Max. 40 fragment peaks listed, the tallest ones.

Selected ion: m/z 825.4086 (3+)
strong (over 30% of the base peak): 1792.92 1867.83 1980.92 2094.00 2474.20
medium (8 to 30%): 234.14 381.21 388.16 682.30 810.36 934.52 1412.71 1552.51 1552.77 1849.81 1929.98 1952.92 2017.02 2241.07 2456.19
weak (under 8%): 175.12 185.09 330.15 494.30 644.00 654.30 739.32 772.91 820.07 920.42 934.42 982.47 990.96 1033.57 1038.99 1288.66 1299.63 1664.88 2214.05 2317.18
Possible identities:
- (pyro)-QFAQSHGASSASGNARPTEILFSK (0.90)
Elemental formula: C107H164N32O36
Theoretical neutral mass: 2473.1986 Da
Precursor mass error: +2.2 ppm
Share of listed intensity explained: 84%
Bonds covered: 11 of 23
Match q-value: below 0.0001
Interpreted peaks: y2 at 234.14, b3 at 330.15, y3 at 381.21, y4 at 494.30, a6 at 654.30, b6 at 682.30, b7 at 739.32, b8 at 810.36, b19 2+ at 934.42, y8 at 934.52, b20 2+ at 990.96, b21-NH3 2+ at 1038.99, y16 at 1664.88, y18 at 1792.92, b19-H2O at 1849.81, b19 at 1867.83, y19 at 1929.98, a20 at 1952.92, b20 at 1980.92, y20 at 2017.02, b21 at 2094.00, b22 at 2241.07, p at 2474.20

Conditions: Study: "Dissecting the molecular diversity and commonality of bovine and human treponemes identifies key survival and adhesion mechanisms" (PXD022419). Experimental condition: organism: Treponema phagedenis; material: cell pellet. Protease for the digest: trypsin. Instrument used: Q Exactive.